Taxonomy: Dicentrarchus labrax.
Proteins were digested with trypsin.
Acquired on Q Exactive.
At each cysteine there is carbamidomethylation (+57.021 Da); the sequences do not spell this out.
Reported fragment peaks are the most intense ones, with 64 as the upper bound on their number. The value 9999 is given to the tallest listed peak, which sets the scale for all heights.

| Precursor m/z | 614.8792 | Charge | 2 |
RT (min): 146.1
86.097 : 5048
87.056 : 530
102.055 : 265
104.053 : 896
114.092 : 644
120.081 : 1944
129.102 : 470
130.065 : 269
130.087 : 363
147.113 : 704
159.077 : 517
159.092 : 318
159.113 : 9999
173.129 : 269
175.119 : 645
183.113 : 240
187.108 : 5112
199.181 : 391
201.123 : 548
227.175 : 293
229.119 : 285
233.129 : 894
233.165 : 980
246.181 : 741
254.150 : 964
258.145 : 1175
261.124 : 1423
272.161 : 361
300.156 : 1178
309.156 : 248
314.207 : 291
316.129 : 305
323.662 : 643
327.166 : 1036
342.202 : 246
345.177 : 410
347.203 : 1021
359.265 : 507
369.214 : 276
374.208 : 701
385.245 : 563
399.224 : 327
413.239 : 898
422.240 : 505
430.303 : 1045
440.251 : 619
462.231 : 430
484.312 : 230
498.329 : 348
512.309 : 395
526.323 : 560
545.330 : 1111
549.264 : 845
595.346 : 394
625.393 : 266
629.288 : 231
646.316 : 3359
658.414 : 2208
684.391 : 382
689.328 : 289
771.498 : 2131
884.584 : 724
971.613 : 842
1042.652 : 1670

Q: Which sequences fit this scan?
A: SVASLILDALVK
Assignment confidence: high, 99%

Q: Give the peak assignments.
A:
m/z 147.113: y1
m/z 246.181: y2
m/z 359.265: y3
m/z 430.303: y4
m/z 545.330: y5
m/z 658.414: y6
m/z 771.498: y7
m/z 884.584: y8
m/z 971.613: y9
m/z 1042.652: y10
m/z 187.108: b2
m/z 258.145: b3
m/z 345.177: b4
m/z 129.102: y1-18
m/z 130.087: y1-17
m/z 327.166: b4-18
m/z 440.251: b5-18
m/z 159.113: a2
m/z 159.077: internal-AS
m/z 173.129: internal-SL-28
m/z 183.113: internal-SL-18
m/z 199.181: internal-LI-28
m/z 201.123: internal-SL
m/z 227.175: internal-LI
m/z 229.119: internal-LD
m/z 254.150: internal-ASL-18
m/z 272.161: internal-ASL
m/z 300.156: internal-LDA
m/z 314.207: internal-SLI
m/z 342.202: internal-ILD
m/z 385.245: internal-ASLI
m/z 399.224: internal-DALV
m/z 413.239: internal-ILDA
m/z 86.097: immonium L/I
Probable co-eluting peptide: LFPYIWEMLPSDATR, 3+, precursor 613.64. Ions: y1 175.119, y3 347.203, y4 462.231, y5 549.264, y6 646.316